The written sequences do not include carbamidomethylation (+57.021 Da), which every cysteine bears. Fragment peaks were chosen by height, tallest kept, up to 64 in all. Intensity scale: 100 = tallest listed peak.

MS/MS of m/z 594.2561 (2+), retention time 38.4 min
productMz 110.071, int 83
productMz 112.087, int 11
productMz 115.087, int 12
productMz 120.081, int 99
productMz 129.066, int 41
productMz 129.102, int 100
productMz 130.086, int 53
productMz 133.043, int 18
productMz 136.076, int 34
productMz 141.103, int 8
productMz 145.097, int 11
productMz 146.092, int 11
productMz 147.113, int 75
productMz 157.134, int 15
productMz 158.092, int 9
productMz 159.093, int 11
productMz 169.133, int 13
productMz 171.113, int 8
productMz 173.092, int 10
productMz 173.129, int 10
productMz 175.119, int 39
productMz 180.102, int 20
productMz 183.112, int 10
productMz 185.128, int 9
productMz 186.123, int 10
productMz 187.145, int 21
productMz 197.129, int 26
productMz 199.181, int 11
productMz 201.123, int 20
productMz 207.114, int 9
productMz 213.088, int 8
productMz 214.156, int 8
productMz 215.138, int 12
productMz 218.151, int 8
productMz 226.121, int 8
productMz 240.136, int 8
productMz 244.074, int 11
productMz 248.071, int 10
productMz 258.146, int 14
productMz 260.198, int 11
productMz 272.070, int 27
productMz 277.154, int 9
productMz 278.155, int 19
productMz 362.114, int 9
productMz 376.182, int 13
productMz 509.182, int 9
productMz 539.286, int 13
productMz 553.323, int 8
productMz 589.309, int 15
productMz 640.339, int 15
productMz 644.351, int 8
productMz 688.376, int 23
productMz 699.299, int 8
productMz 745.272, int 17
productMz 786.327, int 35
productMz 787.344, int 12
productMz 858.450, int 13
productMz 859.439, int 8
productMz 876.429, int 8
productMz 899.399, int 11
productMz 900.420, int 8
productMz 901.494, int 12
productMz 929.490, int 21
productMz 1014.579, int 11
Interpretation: QCISCNFMK (confidence 0.99)
Modified residues: only the fixed ones; Elemental formula: C48H78N14O15S3; Precursor error: +3.6 ppm; Share of listed intensity explained: 39%; Bond coverage: 5 of 8; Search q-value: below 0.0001; Protein: Dipeptidyl peptidase like 10 (DPP10, G1TM04); Organism: Oryctolagus cuniculus
Peak labels: y1 = 147.113 | y2 = 278.155 | y5 = 699.299 | y6 = 786.327 | y7 = 899.399 | y1-H2O = 129.102 | y1-NH3 = 130.086 | b2-NH3 = 272.070 | b6-H2O = 745.272 | int. SCN = 362.114 | int. SCNF = 509.182 | imm(F) = 120.081 | imm(C(cam)) = 133.043

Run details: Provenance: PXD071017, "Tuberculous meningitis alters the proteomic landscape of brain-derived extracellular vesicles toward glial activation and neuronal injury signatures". Species of origin: Oryctolagus cuniculus. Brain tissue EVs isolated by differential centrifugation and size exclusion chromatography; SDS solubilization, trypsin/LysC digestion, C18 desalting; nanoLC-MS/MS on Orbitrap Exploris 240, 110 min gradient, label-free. Conditions of this sample: material: brain-derived extracellular vesicles. Digested with trypsin. The instrument was Orbitrap Exploris 240.